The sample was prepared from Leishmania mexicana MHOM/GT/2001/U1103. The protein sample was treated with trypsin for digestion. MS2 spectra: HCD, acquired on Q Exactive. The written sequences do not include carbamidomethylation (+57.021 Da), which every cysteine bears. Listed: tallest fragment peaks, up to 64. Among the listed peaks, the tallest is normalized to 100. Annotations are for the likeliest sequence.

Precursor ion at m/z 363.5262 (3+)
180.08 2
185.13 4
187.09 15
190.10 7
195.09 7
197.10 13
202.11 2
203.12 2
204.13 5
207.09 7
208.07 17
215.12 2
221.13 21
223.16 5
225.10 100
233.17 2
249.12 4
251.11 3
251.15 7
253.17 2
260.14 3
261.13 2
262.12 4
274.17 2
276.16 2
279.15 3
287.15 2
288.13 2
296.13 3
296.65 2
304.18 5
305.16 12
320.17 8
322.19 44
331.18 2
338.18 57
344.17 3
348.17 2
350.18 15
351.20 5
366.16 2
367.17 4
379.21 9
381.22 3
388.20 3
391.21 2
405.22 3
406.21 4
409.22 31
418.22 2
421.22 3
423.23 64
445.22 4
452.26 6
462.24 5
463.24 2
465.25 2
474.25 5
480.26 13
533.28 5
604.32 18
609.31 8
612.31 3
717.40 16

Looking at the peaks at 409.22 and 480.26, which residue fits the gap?
The gap amounts to 71.04; the matching residue is alanine (A) at residue mass 71.04.

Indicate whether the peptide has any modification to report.
Modifications to report: none.

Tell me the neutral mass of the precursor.
Subtract 1.00728 from the m/z and multiply the result by 3: 1087.557 Da.

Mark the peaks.
- 322.19: y2 +FR
- 423.23: y3 +T
- 609.31: y4 +W
- 305.16: y4^2
- 225.10: b2 +SH
- 338.18: b3 +L
- 409.22: b4 +A
- 480.26: b5 +A
- 304.18: y2-H2O
- 405.22: y3-H2O
- 406.21: y3-NH3
- 203.12: y3-H2O^2
- 296.65: y4-NH3^2
- 207.09: b2-H2O
- 320.17: b3-H2O
- 391.21: b4-H2O
- 462.24: b5-H2O
- 197.10: a2
- 381.22: a4
- 452.26: a5
- 185.13: int. LA
- 221.13: int. TF-CO
- 223.16: int. HL-CO
- 249.12: int. TF
- 251.15: int. HL
- 260.14: int. WT-CO
- 288.13: int. WT

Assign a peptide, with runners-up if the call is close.
SHLAAWTFR
Certainty: confident
Other candidates: none found